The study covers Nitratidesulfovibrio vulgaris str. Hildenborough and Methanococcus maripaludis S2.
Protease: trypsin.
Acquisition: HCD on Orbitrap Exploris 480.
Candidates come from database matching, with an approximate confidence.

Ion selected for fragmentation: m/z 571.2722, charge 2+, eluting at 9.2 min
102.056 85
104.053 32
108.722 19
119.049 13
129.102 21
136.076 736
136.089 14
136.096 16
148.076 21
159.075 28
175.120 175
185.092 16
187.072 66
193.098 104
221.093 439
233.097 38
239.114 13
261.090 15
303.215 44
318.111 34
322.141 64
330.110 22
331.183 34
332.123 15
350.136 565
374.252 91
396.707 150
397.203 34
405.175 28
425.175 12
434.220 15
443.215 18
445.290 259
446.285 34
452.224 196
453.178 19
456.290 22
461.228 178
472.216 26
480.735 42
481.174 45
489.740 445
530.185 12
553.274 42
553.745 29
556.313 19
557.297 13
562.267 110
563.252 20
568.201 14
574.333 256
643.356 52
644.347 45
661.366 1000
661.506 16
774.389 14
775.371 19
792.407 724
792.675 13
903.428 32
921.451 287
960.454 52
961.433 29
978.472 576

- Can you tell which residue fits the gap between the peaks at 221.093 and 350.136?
  Peak-to-peak difference 129.043; matches glutamate (E), residue mass 129.043.

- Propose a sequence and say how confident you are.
  YGEMSEAAKR
Certainty: 0.99
Runners-up: none close

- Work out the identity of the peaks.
  102.056 (imm E), 104.053 (imm M), 136.076 (imm Y), 159.075 (GE-CO internal), 175.120 (y(1)), 187.072 (GE internal), 193.098 (a(2)), 221.093 (b(2)), 233.097 (EM-CO internal), 261.090 (EM internal), 303.215 (y(2)), 318.111 (GEM internal), 322.141 (a(3)), 331.183 (y(6)++), 332.123 (b(3)-H2O), 350.136 (b(3)), 374.252 (y(3)), 396.707 (y(7)++), 445.290 (y(4)), 452.224 (y(8)-H2O++), 461.228 (y(8)++), 480.735 (y(9)-H2O++), 481.174 (b(4)), 489.740 (y(9)++), 562.267 (parent-H2O++), 574.333 (y(5)), 643.356 (y(6)-H2O), 661.366 (y(6)), 774.389 (y(7)-H2O), 792.407 (y(7)), 921.451 (y(8)), 960.454 (y(9)-H2O), 978.472 (y(9))

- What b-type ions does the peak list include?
  b2, b3 and b4.